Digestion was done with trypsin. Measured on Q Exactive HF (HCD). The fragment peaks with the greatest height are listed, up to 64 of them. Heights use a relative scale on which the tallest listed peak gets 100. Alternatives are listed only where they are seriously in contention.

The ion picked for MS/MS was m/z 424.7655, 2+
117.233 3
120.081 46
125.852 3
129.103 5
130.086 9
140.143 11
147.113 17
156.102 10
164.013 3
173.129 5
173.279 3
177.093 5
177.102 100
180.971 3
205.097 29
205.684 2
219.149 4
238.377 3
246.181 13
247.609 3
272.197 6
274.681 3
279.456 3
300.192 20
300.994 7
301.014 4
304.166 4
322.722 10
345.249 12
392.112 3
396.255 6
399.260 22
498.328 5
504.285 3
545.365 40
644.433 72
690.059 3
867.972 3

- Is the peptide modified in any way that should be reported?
  Yes, the peptide carries lactylation on K4.

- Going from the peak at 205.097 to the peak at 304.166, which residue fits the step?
  The gap is 99.069, which matches valine (V), residue mass 99.068.

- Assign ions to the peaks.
  120.081 [imm F], 129.103 [y1-H2O], 130.086 [y1-NH3], 147.113 [y1], 177.102 [a2], 205.097 [b2], 246.181 [y2], 272.197 [VK[+72.0211]-CO internal], 300.192 [VK[+72.0211] internal], 304.166 [b3], 322.722 [y5^2], 345.249 [y3], 396.255 [y6^2], 399.260 [VK[+72.0211]V internal], 498.328 [VK[+72.0211]VV internal], 504.285 [b4], 545.365 [y4], 644.433 [y5]

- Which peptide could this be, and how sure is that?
  1. GFVK[+72.0211]VVK 90%

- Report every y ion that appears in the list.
  y1, y2, y3, y4, y5 and y6.

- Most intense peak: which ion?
  You are looking at a2 at m/z 177.102, which corresponds to the first 2 residues (GF), charge 1+, minus CO.

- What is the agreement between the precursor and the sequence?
  The error is -0.3 ppm relative to the theoretical m/z of 424.7656.

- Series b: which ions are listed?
  b2, b3 and b4.